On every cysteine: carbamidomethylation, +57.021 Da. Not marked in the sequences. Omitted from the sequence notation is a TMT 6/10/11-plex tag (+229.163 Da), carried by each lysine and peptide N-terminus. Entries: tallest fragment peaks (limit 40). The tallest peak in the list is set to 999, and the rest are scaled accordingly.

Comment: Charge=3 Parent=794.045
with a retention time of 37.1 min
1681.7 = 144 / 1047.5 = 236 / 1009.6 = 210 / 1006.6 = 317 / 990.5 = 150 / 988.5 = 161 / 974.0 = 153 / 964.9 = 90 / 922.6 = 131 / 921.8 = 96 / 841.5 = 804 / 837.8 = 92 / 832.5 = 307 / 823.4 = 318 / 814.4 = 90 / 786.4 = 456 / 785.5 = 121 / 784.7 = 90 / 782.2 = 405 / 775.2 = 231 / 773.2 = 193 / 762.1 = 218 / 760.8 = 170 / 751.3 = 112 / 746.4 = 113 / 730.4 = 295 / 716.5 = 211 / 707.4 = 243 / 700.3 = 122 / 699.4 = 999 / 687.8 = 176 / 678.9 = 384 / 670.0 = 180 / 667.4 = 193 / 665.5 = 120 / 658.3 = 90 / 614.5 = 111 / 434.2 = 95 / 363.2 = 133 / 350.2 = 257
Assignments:
- y7, 699.4
- b17++, 841.5
- y8, 786.4
- b14-H2O++, 678.9
- y10, 1006.6
- b8, 832.5
- y7++, 350.2
- b15-H2O++, 707.4
- b11 or y23++, 1047.5
- y16++ or b7, 775.2
- b15++, 716.5
- b21++, 1009.6
- y13++, 667.4
- b14++, 687.8
- y10-H2O, 988.5
- b20++, 974.0
- b10, 990.5
- b17, 1681.7
- y3, 363.2
- y7 isotope, 700.3
- y15++, 746.4
- b13-H2O++, 614.5
- y4, 434.2
- y13-H2O++, 658.3
- b20-H2O++, 964.9
- b8-H2O, 814.4
Best candidate: GADAGSSGGTGPTEGYSPPAASTR
Estimated confidence: probable, 90%
PTMs: only the fixed ones; Calculated mass: 2379.1142 Da; Explained intensity: 72%; Bonds covered: 10 of 23; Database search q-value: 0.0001; Organism: Homo sapiens; Neutral mass: 2379.113 Da

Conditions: The sample was obtained from Homo sapiens. Proteolysis was carried out with trypsin. The measurements used Orbitrap Fusion Lumos as the mass spectrometer and CID for fragmentation. MS2 resolution: low (0.5 m/z tolerance).